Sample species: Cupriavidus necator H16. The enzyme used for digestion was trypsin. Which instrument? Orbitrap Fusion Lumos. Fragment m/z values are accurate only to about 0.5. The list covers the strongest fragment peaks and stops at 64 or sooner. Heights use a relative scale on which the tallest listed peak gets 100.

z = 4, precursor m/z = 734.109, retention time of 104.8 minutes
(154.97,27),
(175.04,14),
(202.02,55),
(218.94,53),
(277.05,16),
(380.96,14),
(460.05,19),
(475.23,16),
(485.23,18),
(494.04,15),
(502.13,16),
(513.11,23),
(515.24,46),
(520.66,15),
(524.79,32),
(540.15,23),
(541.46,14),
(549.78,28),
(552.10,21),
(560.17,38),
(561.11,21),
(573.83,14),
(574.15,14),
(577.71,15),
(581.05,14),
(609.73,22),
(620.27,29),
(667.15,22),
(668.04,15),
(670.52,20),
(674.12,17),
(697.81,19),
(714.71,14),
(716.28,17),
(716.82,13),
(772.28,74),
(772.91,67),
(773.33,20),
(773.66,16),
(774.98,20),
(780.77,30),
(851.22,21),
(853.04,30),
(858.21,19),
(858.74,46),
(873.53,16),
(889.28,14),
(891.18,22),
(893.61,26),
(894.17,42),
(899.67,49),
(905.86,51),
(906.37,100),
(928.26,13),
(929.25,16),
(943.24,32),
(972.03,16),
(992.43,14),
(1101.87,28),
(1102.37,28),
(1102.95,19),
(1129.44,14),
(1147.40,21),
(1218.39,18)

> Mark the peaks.
y1 +R 175.04, y4 +DIV 502.13, y14^2 772.28, y14^3 515.24, y16^2 +AT 858.74, y17^2 +A 894.17, y18^2 +V 943.24, y19^2 +G 972.03, y21^2 +PY 1102.37, y25^3 905.86, b2 +AM(ox) 218.94, b9^2 524.79, b10 +V 1147.40, b10^2 574.15, b11 +A 1218.39, b11^2 609.73, y4-NH3 485.23, b10-H2O 1129.44

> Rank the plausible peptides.
AM(ox)YPDHPYGVAATPDSVASITRDDIVR 0.99

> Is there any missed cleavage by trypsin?
The enzyme failed to cut after R22, giving a count of 1.

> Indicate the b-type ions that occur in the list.
b2, b9, b10 and b11.